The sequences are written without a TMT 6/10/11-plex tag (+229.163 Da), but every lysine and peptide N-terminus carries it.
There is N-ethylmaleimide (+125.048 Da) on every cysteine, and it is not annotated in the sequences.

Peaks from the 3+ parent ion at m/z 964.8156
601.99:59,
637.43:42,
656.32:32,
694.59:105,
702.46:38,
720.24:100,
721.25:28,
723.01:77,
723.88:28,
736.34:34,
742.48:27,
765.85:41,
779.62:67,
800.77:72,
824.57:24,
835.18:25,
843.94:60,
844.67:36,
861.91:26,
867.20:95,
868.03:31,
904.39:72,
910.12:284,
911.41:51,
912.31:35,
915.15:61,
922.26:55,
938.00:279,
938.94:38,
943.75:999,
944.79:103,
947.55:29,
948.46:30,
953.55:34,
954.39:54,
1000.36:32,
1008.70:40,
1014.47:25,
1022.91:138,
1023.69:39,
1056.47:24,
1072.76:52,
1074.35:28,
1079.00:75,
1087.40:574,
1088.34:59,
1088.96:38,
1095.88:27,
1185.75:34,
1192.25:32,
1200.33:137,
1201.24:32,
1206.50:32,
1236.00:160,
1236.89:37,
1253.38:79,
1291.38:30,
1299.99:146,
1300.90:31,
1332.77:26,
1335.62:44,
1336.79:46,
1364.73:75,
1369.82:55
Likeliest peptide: RLNEGNSAMANGIEKEPEAQEM(+15.99), confident
Modifications: oxidation on M22; Chemical formula: C113[13C]8H200N32[15N]2O43S2; Theoretical neutral mass: 2891.4159 Da; Backbone bonds with an ion: 11 of 21; Protein: Septin-9 (Septin9, Q80UG5); Observed mass: 2891.425 Da; Order not shown by the fragments: R1-E4, G5-A8, M9-N11, G12-I13, P17-E18
Fragment assignments: 720.24 is y6; 1206.50 is y8; 1335.62 is y9; 911.41 is y14++; 742.48 is b4; 694.59 is b11++; 1022.91 is b15++; 1087.40 is b16++; 1200.33 is b18++; 1236.00 is b19++; 1299.99 is b20++; 867.20 is b20+++; 910.12 is b21+++; 938.00 is y15-H2O++; 721.25 is y6 iso1; 1336.79 is y9 iso1

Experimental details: The sample material stems from Mus musculus. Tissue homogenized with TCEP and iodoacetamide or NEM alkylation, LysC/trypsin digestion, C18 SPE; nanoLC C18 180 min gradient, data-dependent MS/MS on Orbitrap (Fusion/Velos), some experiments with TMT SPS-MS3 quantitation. The peptides result from digestion with trypsin. Fragmentation by CID; spectra measured on LTQ Orbitrap Velos. The fragment scans are low resolution (about ±0.5 m/z).